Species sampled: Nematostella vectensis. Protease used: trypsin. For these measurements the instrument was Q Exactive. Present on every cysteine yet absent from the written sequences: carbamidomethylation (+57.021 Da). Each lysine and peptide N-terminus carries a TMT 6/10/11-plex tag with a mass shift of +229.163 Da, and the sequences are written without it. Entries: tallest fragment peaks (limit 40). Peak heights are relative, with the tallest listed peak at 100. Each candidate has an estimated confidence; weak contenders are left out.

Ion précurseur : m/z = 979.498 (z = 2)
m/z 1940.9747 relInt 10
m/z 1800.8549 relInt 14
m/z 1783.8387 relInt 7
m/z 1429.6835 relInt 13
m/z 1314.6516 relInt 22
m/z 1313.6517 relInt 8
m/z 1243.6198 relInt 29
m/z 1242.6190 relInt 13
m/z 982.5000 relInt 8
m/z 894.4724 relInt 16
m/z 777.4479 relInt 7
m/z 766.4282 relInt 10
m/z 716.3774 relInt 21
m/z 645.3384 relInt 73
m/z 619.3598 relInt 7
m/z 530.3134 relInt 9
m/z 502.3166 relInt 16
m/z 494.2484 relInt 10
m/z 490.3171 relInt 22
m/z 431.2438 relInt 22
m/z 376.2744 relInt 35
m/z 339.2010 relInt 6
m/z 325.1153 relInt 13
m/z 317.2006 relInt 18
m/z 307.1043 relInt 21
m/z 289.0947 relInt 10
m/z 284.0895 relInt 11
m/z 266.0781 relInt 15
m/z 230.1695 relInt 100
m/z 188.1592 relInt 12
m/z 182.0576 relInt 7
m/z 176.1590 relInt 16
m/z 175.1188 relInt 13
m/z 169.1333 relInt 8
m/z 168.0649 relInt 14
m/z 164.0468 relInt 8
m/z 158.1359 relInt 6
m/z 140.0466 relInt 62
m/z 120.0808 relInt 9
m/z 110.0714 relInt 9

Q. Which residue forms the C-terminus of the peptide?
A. Lysine, written K.

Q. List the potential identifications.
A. SNVDAPYSEFENK
Estimated confidence: almost certain

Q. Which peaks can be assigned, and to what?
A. [(230.1695, "intact tag"), (645.3384, "b4"), (376.2744, "y1"), (490.3171, "y2"), (431.2438, "b2"), (716.3774, "b5"), (317.2006, "b1"), (502.3166, "a3"), (1242.6190, "y8"), (766.4282, "y4"), (530.3134, "b3"), (120.0808, "imm F"), (1313.6517, "y9"), (982.5000, "y6"), (619.3598, "y3")]

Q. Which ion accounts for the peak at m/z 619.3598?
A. The peak at m/z 619.3598 is y3: the last 3 residues (ENK), charge 1+.

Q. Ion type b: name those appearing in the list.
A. b1, b2, b3, b4 and b5.